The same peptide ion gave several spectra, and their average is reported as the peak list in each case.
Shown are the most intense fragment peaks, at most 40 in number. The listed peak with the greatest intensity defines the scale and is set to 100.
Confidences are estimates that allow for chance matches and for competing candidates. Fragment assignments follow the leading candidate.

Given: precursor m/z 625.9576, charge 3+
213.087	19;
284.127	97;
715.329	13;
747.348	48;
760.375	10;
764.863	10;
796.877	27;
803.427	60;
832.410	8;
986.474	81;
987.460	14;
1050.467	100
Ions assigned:
* 1050.467 = y_8
* 747.348 = y_11²⁺ +WEK
* 796.877 = y_12²⁺ +V
* 832.410 = y_13²⁺ +A
* 213.087 = b_2 +DP
* 284.127 = b_3 +A
* 760.375 = y_6-CH4SO
* 986.474 = y_8-CH4SO
* 987.460 = y_8-CH4SO+i
Plausible peptides:
#1 DPAVWEKPEEFM[Oxidation]PER (90%)
Modified residues: oxidation on M12; Elemental formula: C84H122N20O27S; Share of listed intensity explained: 83%; Source protein: Cytochrome P450 71C3 (CYP71C3, P93703); Residues: 432-446

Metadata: Source organism: Zea mays. Spectra were acquired by CID fragmentation.